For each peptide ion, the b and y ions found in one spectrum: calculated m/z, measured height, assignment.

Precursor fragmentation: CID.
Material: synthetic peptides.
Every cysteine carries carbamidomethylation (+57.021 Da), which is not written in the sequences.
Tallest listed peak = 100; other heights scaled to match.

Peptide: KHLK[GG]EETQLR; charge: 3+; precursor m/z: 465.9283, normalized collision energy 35
    175.119(11) (y1)
    259.158(11) (y4(2+))
    266.161(17) (b2)
    288.203(20) (y2)
    311.195(32) (b4(2+))
    323.680(4) (y5(2+))
    375.716(31) (b5(2+))
    379.245(61) (b3)
    388.201(31) (y6(2+))
    416.262(48) (y3)
    440.238(73) (b6(2+))
    490.762(18) (b7(2+))
    509.270(100) (y7(2+))
    517.309(85) (y4)
    554.791(15) (b8(2+))
    565.812(77) (y8(2+))
    611.333(11) (b9(2+))
    621.383(8) (b4)
    634.341(83) (y9(2+))
    646.352(41) (y5)
    750.426(9) (b5)
    775.394(27) (y6)
    879.468(3) (b6)
    1017.532(2) (y7)

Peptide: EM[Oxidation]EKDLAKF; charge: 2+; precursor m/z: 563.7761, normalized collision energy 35
    166.086(9) (y1)
    239.655(4) (y4(2+))
    277.085(11) (b2)
    294.181(17) (y2)
    361.216(3) (y6(2+))
    365.218(7) (y3)
    381.671(4) (b6(2+))
    406.128(4) (b3)
    417.189(20) (b7(2+))
    425.737(3) (y7(2+))
    478.302(34) (y4)
    481.237(100) (b8(2+))
    499.255(13) (y8(2+))
    534.223(9) (b4)
    593.329(8) (y5)
    649.250(14) (b5)
    721.424(7) (y6)
    762.334(8) (b6)
    833.371(30) (b7)
    850.467(8) (y7)
    961.466(14) (b8)
    997.502(3) (y8)

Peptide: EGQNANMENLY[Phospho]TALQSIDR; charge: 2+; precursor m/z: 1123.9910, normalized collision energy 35
    403.230(7) (y3)
    429.173(2) (b4)
    490.262(59) (y4)
    500.210(5) (b5)
    573.763(2) (y9(2+))
    614.253(6) (b6)
    618.321(49) (y5)
    731.405(69) (y6)
    745.293(8) (b7)
    751.848(2) (y12(2+))
    802.442(45) (y7)
    874.336(13) (b8)
    903.489(100) (y8)
    909.908(4) (y15(2+))
    966.930(16) (y16(2+))
    988.379(11) (b9)
    1030.959(12) (y17(2+))
    1059.470(28) (y18(2+))
    1101.463(42) (b10)
    1146.519(100) (y9)
    1259.603(47) (y10)
    1344.493(19) (b11)
    1373.646(86) (y11)
    1445.540(8) (b12)
    1502.689(35) (y12)
    1516.577(11) (b13)
    1629.661(22) (b14)
    1633.729(31) (y13)
    1747.772(50) (y14)
    1757.720(18) (b15)
    1818.809(10) (y15)
    1932.852(3) (y16)
    1957.836(3) (b17)

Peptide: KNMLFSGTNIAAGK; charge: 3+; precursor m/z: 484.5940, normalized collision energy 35
    147.113(2) (y1)
    204.134(13) (y2)
    230.150(2) (y5(2+))
    243.145(3) (b2)
    244.138(2) (b4(2+))
    275.171(21) (y3)
    287.171(5) (y6(2+))
    317.673(8) (b5(2+))
    337.695(7) (y7(2+))
    346.208(100) (y4)
    361.189(13) (b6(2+))
    366.206(11) (y8(2+))
    374.186(16) (b3)
    389.699(7) (b7(2+))
    409.722(17) (y9(2+))
    440.223(23) (b8(2+))
    459.293(50) (y5)
    487.270(16) (b4)
    497.245(14) (b9(2+))
    539.798(18) (y11(2+))
    553.787(39) (b10(2+))
    573.336(33) (y6)
    589.305(22) (b11(2+))
    605.318(3) (y12(2+))
    624.824(24) (b12(2+))
    634.338(37) (b5)
    653.335(7) (b13(2+))
    662.340(3) (y13(2+))
    674.383(8) (y7)
    721.370(23) (b6)
    731.405(10) (y8)
    778.392(6) (b7)
    818.437(4) (y9)
    879.439(3) (b8)
    993.482(2) (b9)